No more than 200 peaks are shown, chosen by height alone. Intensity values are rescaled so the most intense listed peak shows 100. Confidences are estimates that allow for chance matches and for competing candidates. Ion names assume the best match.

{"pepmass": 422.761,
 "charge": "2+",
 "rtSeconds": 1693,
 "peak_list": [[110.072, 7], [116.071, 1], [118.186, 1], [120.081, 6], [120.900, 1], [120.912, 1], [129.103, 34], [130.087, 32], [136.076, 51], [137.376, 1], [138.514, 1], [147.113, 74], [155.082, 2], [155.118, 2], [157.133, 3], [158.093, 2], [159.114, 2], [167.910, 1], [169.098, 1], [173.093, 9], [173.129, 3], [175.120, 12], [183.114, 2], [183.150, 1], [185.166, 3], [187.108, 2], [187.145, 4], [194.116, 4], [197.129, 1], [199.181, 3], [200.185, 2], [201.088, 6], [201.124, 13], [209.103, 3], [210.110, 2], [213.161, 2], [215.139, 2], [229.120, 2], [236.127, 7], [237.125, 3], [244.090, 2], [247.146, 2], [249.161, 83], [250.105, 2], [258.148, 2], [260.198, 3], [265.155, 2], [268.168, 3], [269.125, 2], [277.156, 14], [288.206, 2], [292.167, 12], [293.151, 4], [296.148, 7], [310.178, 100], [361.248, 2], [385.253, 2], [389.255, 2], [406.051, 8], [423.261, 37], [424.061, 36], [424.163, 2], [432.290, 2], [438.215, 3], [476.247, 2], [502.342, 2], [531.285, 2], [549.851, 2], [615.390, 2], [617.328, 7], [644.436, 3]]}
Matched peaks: 147.113 is y1, 260.198 is y2, 361.248 is y3, 432.290 is y4, 644.436 is y6, 201.088 is b2, 129.103 is y1-H2O, 130.087 is y1-NH3, 173.093 is a2
Hits:
* AEVLATLK (0.95)
Mods: none
Molecular formula: C38H69N9O12
Source protein: Eukaryotic translation initiation factor 3 subunit E (eIF3e, O77410)
Protein's organism: Drosophila melanogaster
Measured neutral mass: 843.507 Da

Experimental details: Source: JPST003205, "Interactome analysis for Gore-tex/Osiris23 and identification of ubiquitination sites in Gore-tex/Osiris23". The sample analysed here came from Drosophila melanogaster. Proteins were digested with trypsin.